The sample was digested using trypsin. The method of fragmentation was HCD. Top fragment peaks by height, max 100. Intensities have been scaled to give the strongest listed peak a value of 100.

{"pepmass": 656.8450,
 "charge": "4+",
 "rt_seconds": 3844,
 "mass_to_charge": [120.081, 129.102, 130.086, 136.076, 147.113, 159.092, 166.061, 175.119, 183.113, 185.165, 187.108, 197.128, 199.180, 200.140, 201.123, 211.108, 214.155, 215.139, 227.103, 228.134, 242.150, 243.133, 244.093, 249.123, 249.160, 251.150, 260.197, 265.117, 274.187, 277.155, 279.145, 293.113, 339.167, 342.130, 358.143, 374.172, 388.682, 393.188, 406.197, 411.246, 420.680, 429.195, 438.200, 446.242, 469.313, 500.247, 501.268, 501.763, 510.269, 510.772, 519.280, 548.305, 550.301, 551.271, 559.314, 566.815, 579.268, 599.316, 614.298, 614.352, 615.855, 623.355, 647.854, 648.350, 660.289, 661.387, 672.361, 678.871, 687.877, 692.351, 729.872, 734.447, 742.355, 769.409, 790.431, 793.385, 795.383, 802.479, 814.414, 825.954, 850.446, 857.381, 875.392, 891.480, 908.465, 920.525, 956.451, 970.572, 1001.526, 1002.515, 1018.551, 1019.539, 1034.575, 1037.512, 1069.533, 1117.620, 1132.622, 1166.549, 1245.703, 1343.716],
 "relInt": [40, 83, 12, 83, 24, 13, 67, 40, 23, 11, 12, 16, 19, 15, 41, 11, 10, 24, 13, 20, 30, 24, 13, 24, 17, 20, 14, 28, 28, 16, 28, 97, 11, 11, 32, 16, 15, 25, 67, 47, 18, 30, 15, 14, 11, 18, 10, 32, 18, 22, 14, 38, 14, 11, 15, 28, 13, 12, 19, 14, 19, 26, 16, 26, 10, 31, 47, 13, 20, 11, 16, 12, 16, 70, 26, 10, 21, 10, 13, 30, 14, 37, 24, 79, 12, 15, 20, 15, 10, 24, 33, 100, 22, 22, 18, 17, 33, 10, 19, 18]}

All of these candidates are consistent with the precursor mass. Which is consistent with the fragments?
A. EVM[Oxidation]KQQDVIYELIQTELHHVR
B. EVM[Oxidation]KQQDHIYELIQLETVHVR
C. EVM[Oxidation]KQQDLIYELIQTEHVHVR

A, EVM[Oxidation]KQQDVIYELIQTELHHVR. b and y ions matched in the spectrum: 19 for A, 5 for B and 5 for C.

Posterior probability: 0.99
Fragment assignments: y1 175.12 | y2 274.19 | y3 411.25 | y4 548.31 | y5 661.39 | y6 790.43 | y7 891.48 | y7^2+ 446.24 | y8 1019.54 | y8^2+ 510.27 | y9 1132.62 | y9^2+ 566.82 | y10 1245.70 | y10^2+ 623.36 | y11^2+ 687.88 | y12^2+ 769.41 | y13^2+ 825.95 | b7 875.39 | b7^2+ 438.20 | y8-18 1001.53 | y8-17 1002.52 | y8-18^2+ 501.27 | y8-17^2+ 501.76 | y10-18^2+ 614.35 | y11-18^2+ 678.87 | b2-18 211.11 | b3-18 358.14 | b5-18 614.30 | b6-18 742.36 | b7-18 857.38 | b7-18^2+ 429.20 | b8-18 956.45 | b9-18 1069.53 | a2 201.12 | internal-IQ-28 214.16 | internal-EL-28 215.14 | internal-IQ 242.15 | internal-EL 243.13 | internal-QD 244.09 | internal-IY-28 249.16 | internal-LH 251.15 | internal-YE-28 265.12 | internal-IY 277.16 | internal-YE 293.11 | internal-IYE 406.20 | internal-KQQD 500.25 | internal-IYEL 519.28 | immonium Y 136.08 | y8^2+ 13C 510.77
Further peaks fit a co-eluting peptide: NLNPFEVLQIDPEVTDEEIKKR [z=4] - b2 228.13 | y6 802.48 | b7 814.41 | y8 1018.55 | y9 1117.62 | y11 1343.72